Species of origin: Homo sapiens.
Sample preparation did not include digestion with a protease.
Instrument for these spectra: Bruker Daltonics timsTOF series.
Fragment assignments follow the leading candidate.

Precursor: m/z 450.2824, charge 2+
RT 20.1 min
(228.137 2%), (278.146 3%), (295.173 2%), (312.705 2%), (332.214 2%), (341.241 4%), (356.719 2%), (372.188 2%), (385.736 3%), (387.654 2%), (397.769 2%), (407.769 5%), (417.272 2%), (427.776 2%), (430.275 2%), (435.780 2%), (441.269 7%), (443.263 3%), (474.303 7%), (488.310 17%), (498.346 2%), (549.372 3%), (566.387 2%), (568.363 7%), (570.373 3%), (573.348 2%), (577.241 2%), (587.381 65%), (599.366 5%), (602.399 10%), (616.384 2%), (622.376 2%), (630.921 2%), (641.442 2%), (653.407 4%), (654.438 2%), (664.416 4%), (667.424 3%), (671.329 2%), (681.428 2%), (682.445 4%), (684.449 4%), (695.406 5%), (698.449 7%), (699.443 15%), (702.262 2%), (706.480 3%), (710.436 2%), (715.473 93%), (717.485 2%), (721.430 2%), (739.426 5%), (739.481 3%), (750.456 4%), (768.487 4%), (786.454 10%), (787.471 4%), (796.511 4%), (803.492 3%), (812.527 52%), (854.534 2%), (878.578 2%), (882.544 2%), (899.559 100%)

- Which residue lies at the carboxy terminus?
  Leucine or isoleucine (L/I).

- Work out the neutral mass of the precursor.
  It comes to 898.550 Da, via (m/z − 1.00728) × 2.

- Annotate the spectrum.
  * 332.214 = y(3) +LSL
* 488.310 = y(4) +R
* 587.381 = y(5) +V
* 715.473 = y(6) +K
* 812.527 = y(7) +P
* 568.363 = b(5)
* 681.428 = b(6) +L
* 698.449 = y(6)-NH3
* 397.769 = y(7)-H2O++
* 295.173 = b(3)-H2O
* 664.416 = b(6)-NH3
* 750.456 = b(7)-H2O
* 441.269 = precursor-H2O++
* 899.559 = precursor

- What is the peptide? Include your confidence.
  SPKVRLSL
ID confidence: 99%

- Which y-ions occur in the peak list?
  y3, y4, y5, y6 and y7.